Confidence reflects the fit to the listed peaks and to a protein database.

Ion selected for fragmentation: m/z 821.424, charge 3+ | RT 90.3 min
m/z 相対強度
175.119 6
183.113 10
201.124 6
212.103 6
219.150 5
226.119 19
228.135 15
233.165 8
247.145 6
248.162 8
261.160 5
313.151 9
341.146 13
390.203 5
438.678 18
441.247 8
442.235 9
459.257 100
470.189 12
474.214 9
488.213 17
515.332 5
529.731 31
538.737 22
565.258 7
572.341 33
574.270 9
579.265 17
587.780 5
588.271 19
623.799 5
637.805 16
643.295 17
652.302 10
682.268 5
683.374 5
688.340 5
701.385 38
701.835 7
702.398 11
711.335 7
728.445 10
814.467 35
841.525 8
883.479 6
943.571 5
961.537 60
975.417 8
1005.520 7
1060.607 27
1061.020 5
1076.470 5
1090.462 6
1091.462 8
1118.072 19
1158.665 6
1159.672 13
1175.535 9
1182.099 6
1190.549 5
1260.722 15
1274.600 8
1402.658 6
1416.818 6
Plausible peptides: {"VGAPQDEPDHGVTVVFIELPNTK": "firm, 99%"}
Modified residues: none
Formula: C110H172N28O36
Calculated monoisotopic mass: 2461.2489 Da
Cleavages seen: 14 of 22
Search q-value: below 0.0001
Source protein: methylmalonyl-CoA epimerase (Pden_2178, A1B426)
Location: 30-52
Assigned peaks: 248.162 (y2 +TK) | 459.257 (y4 +PN) | 572.341 (y5 +L) | 701.385 (y6 +E) | 814.467 (y7 +I) | 961.537 (y8 +F) | 1060.607 (y9 +V) | 1159.672 (y10 +V) | 1260.722 (y11 +T) | 1416.818 (y13 +GV) | 883.479 (y16^2 +PDH) | 1005.520 (y18^2 +DE) | 1118.072 (y20^2 +PQ) | 1182.099 (y22^2 +GA) | 228.135 (b3 +VGA) | 652.302 (b13^2) | 1402.658 (b14 +V) | 701.835 (b14^2) | 441.247 (y4-H2O) | 442.235 (y4-NH3) | 683.374 (y6-H2O) | 643.295 (b13-H2O^2) | 183.113 (int. VT-H2O) | 201.124 (int. VT) | 212.103 (int. PN) | 219.150 (int. VF-CO) | 226.119 (int. PQ) | 233.165 (int. FI-CO) | 247.145 (int. VF) | 261.160 (int. FI) | 313.151 (int. PNT) | 341.146 (int. PQD) | 390.203 (int. FIE) | 470.189 (int. PQDE) | 682.268 (int. PQDEPD)

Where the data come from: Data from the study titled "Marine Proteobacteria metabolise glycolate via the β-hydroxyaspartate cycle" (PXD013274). The biological source of the sample is Paracoccus denitrificans PD1222. Sample conditions: strain: PD1222; material: cells; time: mid-exponential phase; extract: SDS lysate, tryptic peptides (SP3). Proteins were proteolysed with trypsin. Mass spectrometer used: Q Exactive.